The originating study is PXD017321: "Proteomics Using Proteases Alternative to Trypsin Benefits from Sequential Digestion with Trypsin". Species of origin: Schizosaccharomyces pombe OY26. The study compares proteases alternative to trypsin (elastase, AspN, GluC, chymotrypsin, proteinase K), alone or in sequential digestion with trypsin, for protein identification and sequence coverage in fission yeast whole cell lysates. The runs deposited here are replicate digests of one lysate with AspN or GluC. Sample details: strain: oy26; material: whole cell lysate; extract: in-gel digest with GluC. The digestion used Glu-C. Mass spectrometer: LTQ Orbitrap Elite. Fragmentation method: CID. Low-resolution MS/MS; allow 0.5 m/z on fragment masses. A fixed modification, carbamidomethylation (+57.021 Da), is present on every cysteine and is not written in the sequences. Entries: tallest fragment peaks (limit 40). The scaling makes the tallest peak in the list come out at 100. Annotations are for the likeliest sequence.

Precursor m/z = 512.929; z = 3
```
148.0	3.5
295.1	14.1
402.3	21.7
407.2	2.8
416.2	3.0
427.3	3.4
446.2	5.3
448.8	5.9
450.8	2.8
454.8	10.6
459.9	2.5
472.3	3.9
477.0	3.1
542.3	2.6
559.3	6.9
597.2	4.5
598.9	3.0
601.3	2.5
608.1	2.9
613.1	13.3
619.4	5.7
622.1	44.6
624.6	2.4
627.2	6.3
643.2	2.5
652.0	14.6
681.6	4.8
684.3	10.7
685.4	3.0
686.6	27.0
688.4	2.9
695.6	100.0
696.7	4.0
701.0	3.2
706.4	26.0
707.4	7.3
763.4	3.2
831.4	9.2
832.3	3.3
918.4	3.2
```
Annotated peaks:
148.0 y1
295.1 y2
619.4 y5
706.4 y6
427.3 y7²⁺
652.0 y11²⁺
627.2 b5
684.3 b6
831.4 b7
416.2 b7²⁺
918.4 b8
459.9 b8²⁺
622.1 b11²⁺
601.3 y5-H2O
688.4 y6-H2O
446.2 b4-H2O
407.2 b7-H2O²⁺
450.8 b8-H2O²⁺
613.1 b11-H2O²⁺
686.6 b12-H2O²⁺ or y12-H2O²⁺
695.6 b12²⁺ or y12²⁺
685.4 b6 iso1
707.4 y6 iso1
832.3 b7 iso1
Proposed peptide: FSKTYGFSKPVFE
Confidence in the match: very high
Mods: none
Chemical formula: C75H105N15O20
Monoisotopic mass: 1535.7660 Da
Bond coverage: 7 of 12
From protein: Putative thiosulfate sulfurtransferase, mitochondrial (SPAC4H3.07c, Q10215)
Location: 85-97
Order taken from the database: F1-S2, K3-Y5, K9-V11